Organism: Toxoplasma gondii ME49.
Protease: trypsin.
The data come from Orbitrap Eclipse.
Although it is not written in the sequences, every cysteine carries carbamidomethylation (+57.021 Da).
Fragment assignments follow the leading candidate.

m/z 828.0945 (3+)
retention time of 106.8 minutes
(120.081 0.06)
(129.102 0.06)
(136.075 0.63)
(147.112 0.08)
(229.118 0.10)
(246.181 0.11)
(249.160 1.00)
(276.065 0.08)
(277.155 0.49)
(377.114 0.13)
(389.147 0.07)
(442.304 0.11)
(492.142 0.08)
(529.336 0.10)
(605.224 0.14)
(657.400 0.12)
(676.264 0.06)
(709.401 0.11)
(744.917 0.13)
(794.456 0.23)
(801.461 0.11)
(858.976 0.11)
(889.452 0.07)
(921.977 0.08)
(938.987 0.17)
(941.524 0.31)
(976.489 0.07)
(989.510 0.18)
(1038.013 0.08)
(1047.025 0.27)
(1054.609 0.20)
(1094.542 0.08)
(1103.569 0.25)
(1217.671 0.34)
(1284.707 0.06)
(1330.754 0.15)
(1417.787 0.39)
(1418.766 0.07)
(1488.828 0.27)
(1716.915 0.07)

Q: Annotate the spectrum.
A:
mz,ion
249.160,a2
136.075,Y immonium
277.155,b2
1417.787,y12
1217.671,y10
941.524,y8
1488.828,y13
1047.025,y18++
1103.569,y19++
794.456,y7
1054.609,y9
989.510,y17++
938.987,y16++
1330.754,y11
377.114,int(DTC)
744.917,y13++
657.400,y6
246.181,y2
801.461,y14++
442.304,y4
858.976,y15++
709.401,y12++
529.336,y5
229.118,int(LD)
1038.013,y18-H2O++
492.142,int(DTCD)
147.112,y1
276.065,int(CD)
120.081,F immonium
129.102,y1-H2O

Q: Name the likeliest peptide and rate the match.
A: YLLDTCDLASLYLFHQSPVVK
Posterior probability: 0.99

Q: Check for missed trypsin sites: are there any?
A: None.

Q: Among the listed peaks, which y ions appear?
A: y1, y2, y4, y5, y6, y7, y8, y9, y10, y11, y12, y13, y14, y15, y16, y17, y18 and y19.

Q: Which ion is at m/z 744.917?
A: The annotation at m/z 744.917 is y13++, which stands for the last 13 residues (ASLYLFHQSPVVK), charge 2+.

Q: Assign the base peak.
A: m/z 249.160 represents a2, namely the first 2 residues (YL), charge 1+, minus CO.